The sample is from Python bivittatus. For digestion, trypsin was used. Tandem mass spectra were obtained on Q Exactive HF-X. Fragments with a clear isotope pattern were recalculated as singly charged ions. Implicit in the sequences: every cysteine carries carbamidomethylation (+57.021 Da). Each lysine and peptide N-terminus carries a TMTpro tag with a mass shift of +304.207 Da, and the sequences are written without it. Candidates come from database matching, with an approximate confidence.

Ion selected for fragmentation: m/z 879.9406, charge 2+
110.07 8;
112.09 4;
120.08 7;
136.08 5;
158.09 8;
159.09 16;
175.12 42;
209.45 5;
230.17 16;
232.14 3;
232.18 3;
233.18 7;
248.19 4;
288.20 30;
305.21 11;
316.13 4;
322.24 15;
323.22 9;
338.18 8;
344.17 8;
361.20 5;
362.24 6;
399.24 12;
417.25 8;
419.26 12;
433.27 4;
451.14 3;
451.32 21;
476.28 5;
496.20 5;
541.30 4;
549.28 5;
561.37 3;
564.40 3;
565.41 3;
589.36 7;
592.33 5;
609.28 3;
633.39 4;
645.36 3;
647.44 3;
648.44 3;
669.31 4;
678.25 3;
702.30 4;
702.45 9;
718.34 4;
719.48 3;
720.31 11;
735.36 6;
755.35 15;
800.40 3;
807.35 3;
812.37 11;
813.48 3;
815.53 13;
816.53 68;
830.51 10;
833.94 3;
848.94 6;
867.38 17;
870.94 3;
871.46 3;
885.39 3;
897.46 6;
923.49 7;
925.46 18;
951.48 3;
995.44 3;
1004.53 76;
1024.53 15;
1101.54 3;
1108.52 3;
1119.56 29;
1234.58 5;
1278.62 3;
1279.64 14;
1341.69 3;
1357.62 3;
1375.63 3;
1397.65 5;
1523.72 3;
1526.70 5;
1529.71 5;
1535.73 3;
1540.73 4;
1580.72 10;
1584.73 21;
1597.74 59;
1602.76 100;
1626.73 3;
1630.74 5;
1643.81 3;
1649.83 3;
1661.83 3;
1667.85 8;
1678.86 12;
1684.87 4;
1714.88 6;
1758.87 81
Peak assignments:
175.12  y(1)
361.20  y(2)
549.28  y(4)
735.36  y(5)
1004.53  y(8)
1119.56  y(9)
1234.58  y(10)
1397.65  y(11)
362.24  b(1)
755.35  b(4)
812.37  b(5)
925.46  b(6)
1024.53  b(7)
158.09  y(1)-NH3
344.17  y(2)-NH3
718.34  y(5)-NH3
609.28  y(10)-NH3 2+
897.46  a(6)
870.94  precursor-H2O 2+
1758.87  precursor
112.09  imm(R-NH3)
136.08  imm(Y)
159.09  imm(W)
305.21  whole tag
Peptide: GYDN[Deamidated]GIVWSTWR
ID confidence: confident, 99%
Modifications: deamidation on N4 | Chemical formula: C75[13C]7H116N18[15N]2O23 | Calculated mass: 1757.8698 Da | Bond coverage: 10 of 11 | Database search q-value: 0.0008 | From protein: Fibrinogen gamma chain (FGG, A0A9F3QUW8) | Protein's organism: Python bivittatus | Precursor neutral mass: 1757.867 Da | Order not shown by the fragments: S9-T10